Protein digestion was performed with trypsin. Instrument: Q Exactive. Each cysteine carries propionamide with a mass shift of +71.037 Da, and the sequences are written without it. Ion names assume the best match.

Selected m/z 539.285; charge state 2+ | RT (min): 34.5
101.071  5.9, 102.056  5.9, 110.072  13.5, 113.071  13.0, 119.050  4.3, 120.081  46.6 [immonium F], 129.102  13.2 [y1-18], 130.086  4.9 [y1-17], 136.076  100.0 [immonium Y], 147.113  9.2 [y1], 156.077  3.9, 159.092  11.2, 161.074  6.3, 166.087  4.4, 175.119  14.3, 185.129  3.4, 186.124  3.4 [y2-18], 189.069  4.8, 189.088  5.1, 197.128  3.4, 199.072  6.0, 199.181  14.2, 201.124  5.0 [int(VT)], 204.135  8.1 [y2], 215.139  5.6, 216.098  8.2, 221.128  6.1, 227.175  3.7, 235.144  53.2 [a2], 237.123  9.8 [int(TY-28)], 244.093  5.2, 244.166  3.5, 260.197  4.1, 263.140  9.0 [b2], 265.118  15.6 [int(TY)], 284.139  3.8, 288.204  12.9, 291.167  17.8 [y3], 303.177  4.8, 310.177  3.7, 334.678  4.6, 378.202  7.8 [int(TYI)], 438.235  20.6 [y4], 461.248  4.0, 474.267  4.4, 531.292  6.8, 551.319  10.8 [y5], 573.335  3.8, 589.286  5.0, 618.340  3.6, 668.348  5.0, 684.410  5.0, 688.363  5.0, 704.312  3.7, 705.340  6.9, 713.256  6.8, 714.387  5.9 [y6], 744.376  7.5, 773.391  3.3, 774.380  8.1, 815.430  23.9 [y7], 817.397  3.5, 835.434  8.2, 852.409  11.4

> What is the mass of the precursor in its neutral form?
A neutral mass of 1076.555 Da follows from (m/z − 1.00728) × 2.

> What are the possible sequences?
YVTYIFSGK, 99%

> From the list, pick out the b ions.
b2.

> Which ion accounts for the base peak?
It is immonium Y at m/z 136.076: the immonium ion of tyrosine.

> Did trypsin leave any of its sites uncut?
The peptide contains none.